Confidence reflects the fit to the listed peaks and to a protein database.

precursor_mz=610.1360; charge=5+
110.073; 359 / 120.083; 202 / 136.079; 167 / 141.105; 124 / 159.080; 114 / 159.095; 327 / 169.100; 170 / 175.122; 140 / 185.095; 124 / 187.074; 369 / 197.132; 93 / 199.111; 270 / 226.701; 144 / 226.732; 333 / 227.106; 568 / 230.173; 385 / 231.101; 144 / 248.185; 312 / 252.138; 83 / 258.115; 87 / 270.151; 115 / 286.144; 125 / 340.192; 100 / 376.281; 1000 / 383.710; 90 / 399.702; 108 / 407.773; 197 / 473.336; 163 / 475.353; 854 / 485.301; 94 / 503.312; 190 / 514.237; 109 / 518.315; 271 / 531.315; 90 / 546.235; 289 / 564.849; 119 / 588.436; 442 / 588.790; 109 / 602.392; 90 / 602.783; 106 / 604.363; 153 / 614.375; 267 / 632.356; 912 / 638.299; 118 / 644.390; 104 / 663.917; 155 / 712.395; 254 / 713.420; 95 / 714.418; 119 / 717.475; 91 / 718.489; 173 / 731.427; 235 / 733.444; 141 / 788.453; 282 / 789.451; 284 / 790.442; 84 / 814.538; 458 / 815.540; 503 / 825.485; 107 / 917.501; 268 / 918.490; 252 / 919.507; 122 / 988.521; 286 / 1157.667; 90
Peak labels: 376.28 [y1], 475.35 [y2], 588.44 [y3], 717.48 [y4], 814.54 [y5], 407.77 [y5++], 503.31 [b3], 632.36 [b4], 731.43 [b5], 788.45 [b6], 917.50 [b7], 988.52 [b8], 485.30 [b3-H2O], 713.42 [b5-H2O], 604.36 [a4], 252.14 [internal-PAT-H2O], 258.12 [internal-GEA], 270.15 [internal-PAT], 286.14 [internal-EVG], 340.19 [internal-ELP], 230.17 [tag ion], 789.45 [b6 iso1], 790.44 [b6 iso2], 918.49 [b7 iso1], 919.51 [b7 iso2]
Interpretation: [TMT6plex]-ATTEVGEAPATTTEAETTELPEIVK[TMT6plex] - 99%
Modifications: a TMT 6/10/11-plex tag on the N-terminus and a TMT 6/10/11-plex tag on K25 | Molecular formula: C126[13C]8H222N28[15N]2O49 | Cleavages seen: 11 of 24 | Order not shown by the fragments: A1-T3, P9-L20

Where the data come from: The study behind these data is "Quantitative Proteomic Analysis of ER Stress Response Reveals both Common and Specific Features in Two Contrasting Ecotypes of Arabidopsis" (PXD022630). Organism(s): Arabidopsis thaliana. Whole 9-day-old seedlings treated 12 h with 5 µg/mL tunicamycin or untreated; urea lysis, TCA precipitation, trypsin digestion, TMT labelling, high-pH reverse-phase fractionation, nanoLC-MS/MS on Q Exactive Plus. Recorded for this sample: material: whole seedlings. The enzyme used for digestion was trypsin. The fragments were produced by HCD.